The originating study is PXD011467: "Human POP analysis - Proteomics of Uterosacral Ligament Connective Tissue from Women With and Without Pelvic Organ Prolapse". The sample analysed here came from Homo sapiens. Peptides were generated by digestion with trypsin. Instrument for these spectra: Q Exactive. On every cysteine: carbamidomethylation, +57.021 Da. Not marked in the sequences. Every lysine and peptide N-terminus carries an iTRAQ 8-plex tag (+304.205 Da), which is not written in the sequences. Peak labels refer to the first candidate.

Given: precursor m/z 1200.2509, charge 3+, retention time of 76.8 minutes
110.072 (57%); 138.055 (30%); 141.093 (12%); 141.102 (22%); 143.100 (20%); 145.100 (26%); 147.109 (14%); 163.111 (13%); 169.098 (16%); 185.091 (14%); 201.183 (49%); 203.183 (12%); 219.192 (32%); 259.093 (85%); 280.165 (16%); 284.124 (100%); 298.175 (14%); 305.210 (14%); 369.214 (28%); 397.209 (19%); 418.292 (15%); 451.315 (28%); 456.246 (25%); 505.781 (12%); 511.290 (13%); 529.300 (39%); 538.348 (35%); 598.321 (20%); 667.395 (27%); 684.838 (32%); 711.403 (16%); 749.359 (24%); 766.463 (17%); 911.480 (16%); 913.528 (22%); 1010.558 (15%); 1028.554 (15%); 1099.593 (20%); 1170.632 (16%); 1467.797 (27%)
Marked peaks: int(PAD) = 284.12 | immonium H = 110.07 | b2 = 529.30 | y2 = 538.35 | int(PSLA) = 369.21 | y1 = 451.32 | y3 = 667.40 | y11 = 1467.80 | y5 = 913.53 | y7 = 1099.59 | int(PADL) = 397.21 | y4 = 766.46 | y8 = 1170.63 | int(LPS-H2O) = 280.17 | y6-H2O = 1010.56 | y6 = 1028.55 | whole tag = 305.21 | int(LPS) = 298.18 | b2-H2O = 511.29 | y6-H2O 2+ = 505.78
Rank 1: SHCIAEVENDEM(+15.99)PADLPSLAADFVESK
Est. probability: 0.90
Chemical formula: C140[13C]14H244N38[15N]2O54S2; Intensity explained: 52%; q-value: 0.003; Protein: Albumin (ALB, P02768); Species: Homo sapiens; Precursor neutral mass: 3597.731 Da; Residues whose order the peaks leave open: S1-H2, C3-L16, P17-L19